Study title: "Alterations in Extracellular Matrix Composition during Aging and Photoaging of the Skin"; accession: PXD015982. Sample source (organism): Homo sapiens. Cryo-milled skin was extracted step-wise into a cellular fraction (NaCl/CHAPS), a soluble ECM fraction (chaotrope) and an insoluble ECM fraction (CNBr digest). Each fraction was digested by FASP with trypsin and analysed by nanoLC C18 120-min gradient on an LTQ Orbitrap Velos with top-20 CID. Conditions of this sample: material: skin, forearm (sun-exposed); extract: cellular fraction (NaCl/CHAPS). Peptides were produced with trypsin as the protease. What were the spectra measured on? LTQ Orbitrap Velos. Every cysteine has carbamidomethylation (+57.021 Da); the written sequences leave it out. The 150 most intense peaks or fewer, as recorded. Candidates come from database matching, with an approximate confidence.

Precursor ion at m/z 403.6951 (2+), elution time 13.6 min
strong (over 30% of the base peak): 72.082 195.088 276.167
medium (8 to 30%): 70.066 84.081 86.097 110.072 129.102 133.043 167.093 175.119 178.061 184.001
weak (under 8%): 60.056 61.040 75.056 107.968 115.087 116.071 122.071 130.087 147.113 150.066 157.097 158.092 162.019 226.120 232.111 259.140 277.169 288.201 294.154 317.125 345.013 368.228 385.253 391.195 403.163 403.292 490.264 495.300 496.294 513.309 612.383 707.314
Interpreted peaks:
y1	175.119
y2	276.167
y3	391.195
y4	490.264
y6	707.314
b2	157.097
b3	317.125
y1-NH3	158.092
y2-NH3	259.140
a2	129.102
Imm-V	72.082
Imm-C(cam)	133.043
y2 M+1	277.169
Shortlist:
1. VGCVDTR (confident, 99%)
PTMs: only the fixed ones
Monoisotopic mass: 805.3752 Da
Precursor error: +0.5 ppm
Matched intensity: 52%
Order taken from the database: none